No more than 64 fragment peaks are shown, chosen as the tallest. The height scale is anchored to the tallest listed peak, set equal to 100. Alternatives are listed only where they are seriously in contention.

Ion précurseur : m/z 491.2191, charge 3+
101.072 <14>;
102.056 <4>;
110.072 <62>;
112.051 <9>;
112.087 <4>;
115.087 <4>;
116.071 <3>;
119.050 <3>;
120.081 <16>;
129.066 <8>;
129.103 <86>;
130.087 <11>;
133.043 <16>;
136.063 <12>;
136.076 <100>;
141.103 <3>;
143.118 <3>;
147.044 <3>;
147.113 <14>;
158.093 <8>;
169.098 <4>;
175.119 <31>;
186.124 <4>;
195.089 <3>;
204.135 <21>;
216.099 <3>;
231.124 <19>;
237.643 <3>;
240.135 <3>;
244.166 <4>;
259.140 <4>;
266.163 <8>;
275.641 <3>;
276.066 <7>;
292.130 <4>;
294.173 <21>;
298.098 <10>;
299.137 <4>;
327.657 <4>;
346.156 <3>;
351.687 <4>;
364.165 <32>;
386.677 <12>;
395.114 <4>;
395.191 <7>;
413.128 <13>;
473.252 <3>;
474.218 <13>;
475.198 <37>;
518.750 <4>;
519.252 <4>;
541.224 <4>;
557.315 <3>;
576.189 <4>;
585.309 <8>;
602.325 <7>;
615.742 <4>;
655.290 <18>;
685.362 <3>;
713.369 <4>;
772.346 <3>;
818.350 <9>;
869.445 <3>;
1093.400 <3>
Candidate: IKHC[Carbamidomethyl]DYYQC[Carbamidomethyl]GK (firm)
Modified residues: carbamidomethylation on C4 and carbamidomethylation on C9
Elemental formula: C63H94N18O19S2
Calculated monoisotopic mass: 1470.6384 Da
Error: -2.0 ppm
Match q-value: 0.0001
Observed mass: 1470.635 Da
Residues the ladder does not order: I1-K2, C4-D5, Y7-Q8
Marked peaks: 101.07: Imm-Q; 110.07: Imm-H; 129.10: y1-H2O; 130.09: y1-NH3; 133.04: Imm-C(cam); 136.08: Imm-Y; 147.11: y1; 186.12: y2-H2O; 204.14: y2; 266.16: int(KH); 276.07: int(C[Carbamidomethyl]D); 292.13: int(YQ); 298.10: int(HC[Carbamidomethyl]); 327.66: b5++; 346.16: y3-H2O; 364.17: y3; 413.13: int(HC[Carbamidomethyl]D); 475.20: y4-NH3; 541.22: int(KHC[Carbamidomethyl]D); 576.19: int(HC[Carbamidomethyl]DY); 615.74: y9++; 655.29: y5; 818.35: y6; 1093.40: y8

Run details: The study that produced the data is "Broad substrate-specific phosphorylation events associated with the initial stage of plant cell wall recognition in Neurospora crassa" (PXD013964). Organism of origin: Neurospora crassa. Recorded for this sample: strain: FGSC 2489; genotype: wild type; medium: Vogel's salts, pre-grown on 2% sucrose; treatment: D-galacturonic acid + L-rhamnose; dose: 1 mM each; time: 2 minute. The proteins were cleaved with trypsin. Instrument for these spectra: Q Exactive.